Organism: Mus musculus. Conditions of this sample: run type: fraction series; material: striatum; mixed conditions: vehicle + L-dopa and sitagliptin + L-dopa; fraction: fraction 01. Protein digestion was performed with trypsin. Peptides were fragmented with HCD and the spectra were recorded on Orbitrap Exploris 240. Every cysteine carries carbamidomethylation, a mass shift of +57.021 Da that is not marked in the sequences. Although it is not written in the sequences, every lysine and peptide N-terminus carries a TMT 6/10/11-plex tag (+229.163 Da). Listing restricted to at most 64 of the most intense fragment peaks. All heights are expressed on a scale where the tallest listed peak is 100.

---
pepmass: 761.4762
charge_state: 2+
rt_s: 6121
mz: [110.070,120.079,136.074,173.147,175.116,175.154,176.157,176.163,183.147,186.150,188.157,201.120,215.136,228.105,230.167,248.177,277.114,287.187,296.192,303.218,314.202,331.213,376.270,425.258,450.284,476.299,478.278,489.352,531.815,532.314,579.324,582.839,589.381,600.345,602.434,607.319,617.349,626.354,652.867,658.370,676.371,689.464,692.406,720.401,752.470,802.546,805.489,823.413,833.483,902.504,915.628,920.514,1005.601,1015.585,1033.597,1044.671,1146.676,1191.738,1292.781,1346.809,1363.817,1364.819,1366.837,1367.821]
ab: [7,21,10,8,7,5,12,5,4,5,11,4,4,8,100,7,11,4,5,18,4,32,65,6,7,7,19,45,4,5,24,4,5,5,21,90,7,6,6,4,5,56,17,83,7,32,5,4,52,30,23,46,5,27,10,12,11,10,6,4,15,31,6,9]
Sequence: TFELISIIK
Posterior probability: 0.99
Alternatives: none
Elemental formula: C67[13C]8H126N12[15N]2O18
Calculated monoisotopic mass: 1520.9584 Da
Backbone bonds with an ion: 8 of 8
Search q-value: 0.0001
Order not fixed by the main ion series: none
Interpreted peaks: imm. F = 120.08, internal IS = 201.12, intact tag = 230.17, internal FE = 277.11, internal LIS-H2O = 296.19, a1+ = 303.22, internal LIS = 314.20, b1+ = 331.21, y1+ = 376.27, a2+ = 450.28, b2+ = 478.28, y2+ = 489.35, a3+ = 579.32, y3+ = 602.43, b3+ = 607.32, y4+ = 689.46, a4+ = 692.41, b4+ = 720.40, p-H2O++ = 752.47, y5+ = 802.55, a5+ = 805.49, b5+ = 833.48, b6-H2O+ = 902.50, y6+ = 915.63, b6+ = 920.51, a7+ = 1005.60, b7-H2O+ = 1015.59, b7+ = 1033.60, y7+ = 1044.67, b8+ = 1146.68, y8+ = 1191.74